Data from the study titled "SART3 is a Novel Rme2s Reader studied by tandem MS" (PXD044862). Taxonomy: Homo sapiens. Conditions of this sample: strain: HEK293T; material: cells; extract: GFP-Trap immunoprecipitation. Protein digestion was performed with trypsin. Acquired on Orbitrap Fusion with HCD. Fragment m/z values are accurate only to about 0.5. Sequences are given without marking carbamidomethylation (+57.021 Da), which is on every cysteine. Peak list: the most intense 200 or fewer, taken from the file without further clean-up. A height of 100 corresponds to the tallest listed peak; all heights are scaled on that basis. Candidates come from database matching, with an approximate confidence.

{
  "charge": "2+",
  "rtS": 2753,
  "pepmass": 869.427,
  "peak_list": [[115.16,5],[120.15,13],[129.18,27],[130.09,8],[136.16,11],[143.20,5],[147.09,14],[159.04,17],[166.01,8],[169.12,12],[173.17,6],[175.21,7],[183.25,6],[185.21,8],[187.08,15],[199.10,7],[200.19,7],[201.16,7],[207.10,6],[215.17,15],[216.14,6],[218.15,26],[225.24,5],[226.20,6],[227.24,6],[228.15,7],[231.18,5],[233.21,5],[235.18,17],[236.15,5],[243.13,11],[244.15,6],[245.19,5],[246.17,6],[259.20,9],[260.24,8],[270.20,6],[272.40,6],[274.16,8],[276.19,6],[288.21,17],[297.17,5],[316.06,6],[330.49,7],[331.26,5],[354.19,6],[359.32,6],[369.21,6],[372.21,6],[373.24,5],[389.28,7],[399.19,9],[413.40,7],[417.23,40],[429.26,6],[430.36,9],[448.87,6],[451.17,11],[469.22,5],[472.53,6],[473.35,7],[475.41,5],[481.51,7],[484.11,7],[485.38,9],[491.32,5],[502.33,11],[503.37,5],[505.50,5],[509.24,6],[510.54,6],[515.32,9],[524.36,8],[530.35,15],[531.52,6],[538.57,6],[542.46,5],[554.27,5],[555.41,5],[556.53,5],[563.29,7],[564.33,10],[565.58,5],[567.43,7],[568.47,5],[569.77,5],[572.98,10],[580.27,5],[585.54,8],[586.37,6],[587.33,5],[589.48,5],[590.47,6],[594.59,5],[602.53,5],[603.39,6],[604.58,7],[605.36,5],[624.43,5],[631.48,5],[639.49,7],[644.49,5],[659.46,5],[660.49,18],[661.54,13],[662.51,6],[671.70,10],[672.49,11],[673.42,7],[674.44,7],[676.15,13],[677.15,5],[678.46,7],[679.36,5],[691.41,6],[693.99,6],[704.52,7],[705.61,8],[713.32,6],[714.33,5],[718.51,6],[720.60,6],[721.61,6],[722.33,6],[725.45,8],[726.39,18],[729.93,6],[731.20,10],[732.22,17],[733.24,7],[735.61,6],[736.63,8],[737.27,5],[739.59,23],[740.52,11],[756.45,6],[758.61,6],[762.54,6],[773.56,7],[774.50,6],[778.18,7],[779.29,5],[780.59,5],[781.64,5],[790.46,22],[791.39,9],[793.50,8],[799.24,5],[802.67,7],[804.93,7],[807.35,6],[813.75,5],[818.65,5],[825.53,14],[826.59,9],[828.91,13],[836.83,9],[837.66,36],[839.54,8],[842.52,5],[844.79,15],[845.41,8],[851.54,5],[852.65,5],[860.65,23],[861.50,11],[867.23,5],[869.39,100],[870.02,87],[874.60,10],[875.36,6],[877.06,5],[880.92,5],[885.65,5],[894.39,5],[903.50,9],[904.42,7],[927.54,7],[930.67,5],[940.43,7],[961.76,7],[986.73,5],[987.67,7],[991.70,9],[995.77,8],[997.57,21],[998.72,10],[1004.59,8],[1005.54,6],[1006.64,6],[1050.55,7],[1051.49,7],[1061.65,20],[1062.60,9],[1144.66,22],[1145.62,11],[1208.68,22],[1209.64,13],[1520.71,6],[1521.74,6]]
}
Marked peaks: 120.15 is F immonium, 129.18 is y1-H2O, 147.09 is y1, 159.04 is b2, 201.16 is y2-NH3, 218.15 is y2, 270.20 is b3-H2O, 288.21 is b3, 389.28 is a4, 399.19 is b4-H2O, 417.23 is b4, 430.36 is y4, 502.33 is a5, 530.35 is b5, 586.37 is y5, 659.46 is b6-H2O, 790.46 is y7, 791.39 is y7 M+1, 860.65 is precursor-H2O^2, 903.50 is y8, 1004.59 is y9, 1061.65 is y10, 1062.60 is y10 M+1, 1208.68 is y11, 1209.64 is y11 M+1, 1520.71 is b14, 1521.74 is b14 M+1
Match: TGEEIFGTIGM(+15.99)RPN(+0.98)AK
Reliability: very likely, 95%
Molecular formula: C74H120N20O26S
Theoretical neutral mass: 1736.8403 Da
Intensity explained: 20%
Cleavages seen: 12 of 15
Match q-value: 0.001
Protein match: Protein arginine N-methyltransferase 1 (PRMT1, Q99873)
Position in protein: 327-342
Organism: Homo sapiens
Neutral mass: 1736.839 Da
Residues whose order the peaks leave open: T1-G2, G10-M11, P13-N14